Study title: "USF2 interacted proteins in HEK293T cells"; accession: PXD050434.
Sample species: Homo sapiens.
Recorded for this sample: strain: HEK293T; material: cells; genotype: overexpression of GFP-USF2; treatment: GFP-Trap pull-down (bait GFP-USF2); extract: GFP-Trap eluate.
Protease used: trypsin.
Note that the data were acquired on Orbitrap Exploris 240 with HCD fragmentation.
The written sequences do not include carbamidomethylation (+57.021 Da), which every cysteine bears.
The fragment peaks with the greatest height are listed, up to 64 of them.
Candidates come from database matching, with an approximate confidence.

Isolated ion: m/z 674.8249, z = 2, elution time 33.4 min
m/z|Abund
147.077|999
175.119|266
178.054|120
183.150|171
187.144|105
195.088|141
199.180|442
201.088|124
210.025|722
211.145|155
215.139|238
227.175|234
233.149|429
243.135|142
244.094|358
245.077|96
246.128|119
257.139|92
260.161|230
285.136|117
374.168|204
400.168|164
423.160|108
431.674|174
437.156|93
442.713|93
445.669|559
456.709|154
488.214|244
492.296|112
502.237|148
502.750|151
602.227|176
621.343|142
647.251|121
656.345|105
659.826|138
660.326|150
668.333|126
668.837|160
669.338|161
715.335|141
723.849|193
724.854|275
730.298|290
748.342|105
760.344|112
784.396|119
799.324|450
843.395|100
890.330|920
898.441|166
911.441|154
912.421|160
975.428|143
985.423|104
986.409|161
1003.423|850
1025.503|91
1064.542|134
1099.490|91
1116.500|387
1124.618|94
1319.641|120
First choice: DQDKDQCILIT
Probability correct: 0.98
Intensity explained: 29% | Protein: Unconventional myosin-Ib (MYO1B, O43795) | Location: 97-107 | Specificity: one end was not made by the enzyme | Order taken from the database: D1-Q2, D3-Q6, I10-T11
Assigned peaks:
m/z 233.149: y2+
m/z 244.094: b2+
m/z 730.298: b6+
m/z 890.330: b7+
m/z 445.669: b7++
m/z 1003.423: b8+
m/z 1116.500: b9+
m/z 215.139: y2-H2O+
m/z 437.156: b7-NH3++